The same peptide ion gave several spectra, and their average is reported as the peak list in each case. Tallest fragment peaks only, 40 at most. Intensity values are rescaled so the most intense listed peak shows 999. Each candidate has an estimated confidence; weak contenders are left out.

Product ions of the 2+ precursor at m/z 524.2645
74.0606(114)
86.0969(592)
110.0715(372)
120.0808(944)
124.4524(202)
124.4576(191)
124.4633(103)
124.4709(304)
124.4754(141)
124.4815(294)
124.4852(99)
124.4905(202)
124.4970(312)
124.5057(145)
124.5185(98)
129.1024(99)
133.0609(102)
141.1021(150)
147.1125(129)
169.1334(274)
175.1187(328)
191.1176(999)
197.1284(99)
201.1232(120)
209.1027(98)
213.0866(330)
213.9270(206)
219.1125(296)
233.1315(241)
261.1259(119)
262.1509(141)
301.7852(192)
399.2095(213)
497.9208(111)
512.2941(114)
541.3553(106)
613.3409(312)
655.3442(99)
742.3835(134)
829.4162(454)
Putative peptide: AFSETIHSR
How sure: 99%
Modifications: none; Formula: C45H70N14O15; Intensity explained: 52%; From protein: Ribonucleoside-diphosphate reductase 1 subunit beta (nrdB, P69924); Residues: 113-121; Protein's organism: Escherichia coli; Order taken from the database: A1-F2
Marked peaks:
74.0606(114) (T immonium)
86.0969(592) (L/I immonium)
110.0715(372) (H immonium)
120.0808(944) (F immonium)
124.4524(202) (?)
124.4576(191) (?)
124.4633(103) (?)
124.4709(304) (?)
124.4754(141) (?)
124.4815(294) (?)
124.4852(99) (?)
124.4905(202) (?)
124.4970(312) (?)
124.5057(145) (?)
124.5185(98) (?)
129.1024(99) (?)
133.0609(102) (?)
141.1021(150) (?)
147.1125(129) (?)
169.1334(274) (?)
175.1187(328) (y1+)
191.1176(999) (a2+)
197.1284(99) (?)
201.1232(120) (?)
209.1027(98) (?)
213.0866(330) (?)
213.9270(206) (?)
219.1125(296) (b2+)
233.1315(241) (?)
261.1259(119) (?)
262.1509(141) (y2+)
301.7852(192) (?)
399.2095(213) (y3+)
497.9208(111) (?)
512.2941(114) (y4+)
541.3553(106) (?)
613.3409(312) (y5+)
655.3442(99) (?)
742.3835(134) (y6+)
829.4162(454) (y7+)

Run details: Species: Escherichia coli. Ion dissociation was performed by HCD.